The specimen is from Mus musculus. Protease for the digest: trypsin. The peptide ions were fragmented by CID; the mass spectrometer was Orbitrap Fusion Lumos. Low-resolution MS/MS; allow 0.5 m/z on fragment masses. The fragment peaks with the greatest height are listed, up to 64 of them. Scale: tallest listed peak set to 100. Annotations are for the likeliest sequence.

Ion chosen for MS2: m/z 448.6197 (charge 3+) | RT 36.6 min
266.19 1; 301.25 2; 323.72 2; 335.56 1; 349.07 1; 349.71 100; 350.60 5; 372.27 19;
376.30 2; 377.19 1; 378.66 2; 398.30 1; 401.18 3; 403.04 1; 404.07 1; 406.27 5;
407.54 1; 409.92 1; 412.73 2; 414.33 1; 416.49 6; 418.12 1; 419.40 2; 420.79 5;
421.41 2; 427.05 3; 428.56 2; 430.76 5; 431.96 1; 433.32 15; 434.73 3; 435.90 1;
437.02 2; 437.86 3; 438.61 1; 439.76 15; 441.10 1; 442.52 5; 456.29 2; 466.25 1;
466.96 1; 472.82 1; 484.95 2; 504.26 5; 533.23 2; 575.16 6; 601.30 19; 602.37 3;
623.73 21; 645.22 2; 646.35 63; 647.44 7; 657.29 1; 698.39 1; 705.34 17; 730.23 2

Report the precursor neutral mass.
Computed: 1342.837 Da. Method: (m/z − 1.00728) × 3.

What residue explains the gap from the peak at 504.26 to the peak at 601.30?
With a residue mass of 97.05, proline (P) matches the gap of 97.04.

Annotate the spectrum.
y1 376.30 | y2 433.32 | y3 504.26 | y4 601.30 | y5 2+ 349.71 | y6 2+ 406.27 | b4 646.35 | b5 2+ 372.27 | b6 2+ 420.79 | b7 2+ 456.29 | y4 iso1 602.37 | b4 iso1 647.44

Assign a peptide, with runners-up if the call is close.
[TMT6plex]-VGFLPPAGK[TMT6plex], probability 99%

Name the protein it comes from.
Acylamino-acid-releasing enzyme (Apeh, Q8R146), residues 435 to 443.

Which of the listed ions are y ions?
y1, y2, y3, y4, y5 and y6.

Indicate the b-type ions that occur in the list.
b4, b5, b6 and b7.